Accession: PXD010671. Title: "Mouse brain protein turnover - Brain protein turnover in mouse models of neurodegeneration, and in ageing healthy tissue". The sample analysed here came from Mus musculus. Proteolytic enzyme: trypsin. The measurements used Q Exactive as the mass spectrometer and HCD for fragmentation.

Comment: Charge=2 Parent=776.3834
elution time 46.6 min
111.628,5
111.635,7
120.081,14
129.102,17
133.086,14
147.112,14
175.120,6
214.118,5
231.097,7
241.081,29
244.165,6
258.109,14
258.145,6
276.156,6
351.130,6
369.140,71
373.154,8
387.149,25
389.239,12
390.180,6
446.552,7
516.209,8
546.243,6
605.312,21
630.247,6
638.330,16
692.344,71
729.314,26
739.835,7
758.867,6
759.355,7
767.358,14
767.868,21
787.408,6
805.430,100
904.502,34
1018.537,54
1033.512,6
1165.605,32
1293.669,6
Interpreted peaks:
| m/z | ion |
|---|---|
| 147.112 | y1 |
| 276.156 | y2 |
| 389.239 | y3 |
| 605.312 | y5 |
| 692.344 | y6 |
| 805.430 | y7 |
| 904.502 | y8 |
| 1018.537 | y9 |
| 1165.605 | y10 |
| 1293.669 | y11 |
| 387.149 | b3 |
| 129.102 | y1-H2O |
| 258.145 | y2-H2O |
| 638.330 | y11-H2O^2+ |
| 241.081 | b2-H2O |
| 369.140 | b3-H2O |
| 516.209 | b4-H2O |
| 630.247 | b5-H2O |
| 729.314 | b6-H2O |
| 231.097 | a2 |
| 767.868 | precursor-NH3^2+ |
| 214.118 | int(NV) |
| 258.109 | int(EQ) |
| 120.081 | immonium F |
Best candidate: EEQFNVLSSELEK, probability 99%
Cleavages seen: 10 of 12
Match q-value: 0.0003
Source protein: CAP-Gly domain-containing linker protein 1 (Clip1, Q922J3)
Precursor neutral mass: 1550.752 Da